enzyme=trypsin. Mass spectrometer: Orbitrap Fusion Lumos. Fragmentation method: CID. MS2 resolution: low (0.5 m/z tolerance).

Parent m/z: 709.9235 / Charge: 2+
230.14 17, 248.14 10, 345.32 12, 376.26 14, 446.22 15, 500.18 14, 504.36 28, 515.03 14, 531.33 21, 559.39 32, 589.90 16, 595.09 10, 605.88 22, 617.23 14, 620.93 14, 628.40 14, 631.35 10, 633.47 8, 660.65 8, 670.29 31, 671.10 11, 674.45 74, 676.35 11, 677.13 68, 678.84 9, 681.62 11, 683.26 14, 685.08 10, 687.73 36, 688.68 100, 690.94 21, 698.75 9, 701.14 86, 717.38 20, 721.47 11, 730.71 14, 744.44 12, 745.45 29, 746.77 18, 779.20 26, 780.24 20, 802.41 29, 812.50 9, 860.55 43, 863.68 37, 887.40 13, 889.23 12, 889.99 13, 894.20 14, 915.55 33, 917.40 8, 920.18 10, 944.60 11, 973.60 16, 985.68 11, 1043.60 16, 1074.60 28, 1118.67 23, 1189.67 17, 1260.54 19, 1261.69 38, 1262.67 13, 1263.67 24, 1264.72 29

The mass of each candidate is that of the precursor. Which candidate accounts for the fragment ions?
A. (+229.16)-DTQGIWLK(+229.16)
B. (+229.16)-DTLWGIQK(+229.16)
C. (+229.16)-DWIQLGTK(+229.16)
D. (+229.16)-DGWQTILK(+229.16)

B; (+229.16)-DTLWGIQK(+229.16). Number of matched b and y ions: 8 for A, 14 for B, 5 for C and 4 for D.

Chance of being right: 0.99
Identified fragments: {"345.32": "b1", "376.26": "y1", "446.22": "b2", "504.36": "y2", "531.33": "a3", "559.39": "b3", "674.45": "y4", "701.14": "prec-18^2+", "745.45": "b4", "802.41": "b5", "860.55": "y5", "915.55": "b6", "973.60": "y6", "1043.60": "b7", "1074.60": "y7"}